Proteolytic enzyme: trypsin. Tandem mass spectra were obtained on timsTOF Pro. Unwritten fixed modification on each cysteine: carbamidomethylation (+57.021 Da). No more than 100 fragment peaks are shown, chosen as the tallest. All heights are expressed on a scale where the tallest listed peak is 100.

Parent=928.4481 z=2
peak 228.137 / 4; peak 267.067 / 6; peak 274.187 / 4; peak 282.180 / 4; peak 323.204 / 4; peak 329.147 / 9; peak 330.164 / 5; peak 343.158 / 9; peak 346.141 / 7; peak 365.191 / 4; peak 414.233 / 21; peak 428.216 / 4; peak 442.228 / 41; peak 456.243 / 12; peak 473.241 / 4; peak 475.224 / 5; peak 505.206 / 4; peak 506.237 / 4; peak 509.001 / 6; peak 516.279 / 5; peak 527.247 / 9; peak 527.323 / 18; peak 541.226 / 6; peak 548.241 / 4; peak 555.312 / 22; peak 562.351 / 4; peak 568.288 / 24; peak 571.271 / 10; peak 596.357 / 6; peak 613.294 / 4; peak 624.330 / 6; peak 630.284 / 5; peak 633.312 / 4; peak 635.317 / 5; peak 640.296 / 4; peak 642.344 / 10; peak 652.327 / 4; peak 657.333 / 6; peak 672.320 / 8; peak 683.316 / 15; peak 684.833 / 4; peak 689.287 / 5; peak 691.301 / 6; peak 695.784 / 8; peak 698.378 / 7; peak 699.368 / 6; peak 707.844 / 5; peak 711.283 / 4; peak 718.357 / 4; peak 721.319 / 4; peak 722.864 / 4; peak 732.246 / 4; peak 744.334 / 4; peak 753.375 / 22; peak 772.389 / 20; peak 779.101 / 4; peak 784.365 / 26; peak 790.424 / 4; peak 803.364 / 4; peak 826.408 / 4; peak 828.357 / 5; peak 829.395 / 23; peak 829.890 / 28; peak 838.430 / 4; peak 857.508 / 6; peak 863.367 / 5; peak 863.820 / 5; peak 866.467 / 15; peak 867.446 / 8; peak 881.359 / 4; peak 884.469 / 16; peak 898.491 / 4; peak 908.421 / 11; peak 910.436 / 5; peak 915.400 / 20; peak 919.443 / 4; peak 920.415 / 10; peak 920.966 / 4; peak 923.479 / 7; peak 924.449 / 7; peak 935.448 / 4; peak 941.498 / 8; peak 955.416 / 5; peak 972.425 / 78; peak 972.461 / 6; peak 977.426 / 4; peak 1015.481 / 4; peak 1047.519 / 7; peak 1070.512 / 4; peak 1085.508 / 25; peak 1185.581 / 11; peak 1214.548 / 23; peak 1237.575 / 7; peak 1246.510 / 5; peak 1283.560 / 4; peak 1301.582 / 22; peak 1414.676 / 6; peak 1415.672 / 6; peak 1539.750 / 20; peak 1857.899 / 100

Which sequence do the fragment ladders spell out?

The 2+ precursor at m/z 928.4481 corresponds to a neutral mass of 1854.882 Da.

y ladder, starting at 19.018 for water plus a proton, read from the C-terminus:
y2 274.187: +255.169 = a gap consistent with R + V
y4 568.288: +294.101 = a gap consistent with F + M(+15.99), or M + Y
y5 683.316: +115.028 = D
y6 784.365: +101.049 = T
y7 915.400: +131.035 = M
y8 972.425: +57.025 = G
y9 1085.508: +113.083 = L/I
y10 1214.548: +129.040 = E
y11 1301.582: +87.034 = S
y12 1414.676: +113.094 = L/I
Difference between MH+ and the last y ion: 441.21 = a gap, left open

b ions, from the N-terminus, starting at a proton (1.007):
b2 228.137: +227.130 = a gap consistent with A + R, or L/I + N, or Q + V
b3 343.158: +115.021 = D
b4 442.228: +99.070 = V
b5 555.312: +113.084 = L/I
b6 642.344: +87.032 = S
b8 884.469: +242.125 = a gap consistent with E + L/I, or K + N
b9 941.498: +57.029 = G

That gives <227.130>DVLSELGMTD<294.101><255.169>; these steps do not settle the rest. Read L as L or I.

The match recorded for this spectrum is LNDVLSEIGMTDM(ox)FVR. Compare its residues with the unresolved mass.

227.130 Da is LN, whose residues add up to 227.127.
294.101 Da is M(ox)F, whose residues add up to 294.104.
255.169 Da is VR, whose residues add up to 255.170.
The whole peptide comes to 1854.886 Da, against 1854.882 measured.

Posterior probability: 99%
What each peak is:
274.187 y2
568.288 y4
683.316 y5
784.365 y6
915.400 y7
972.425 y8
1085.508 y9
1214.548 y10
1301.582 y11
1414.676 y12
707.844 y12(2+)
228.137 b2
343.158 b3
442.228 b4
555.312 b5
642.344 b6
884.469 b8
941.498 b9
908.421 y8-CH4SO
1283.560 y11-H2O
624.330 b6-H2O
753.375 b7-H2O
866.467 b8-H2O
867.446 b8-NH3
923.479 b9-H2O
414.233 a4
919.443 precursor-H2O(2+)
329.147 int. NDV
330.164 int. LSE
1415.672 y12 M+1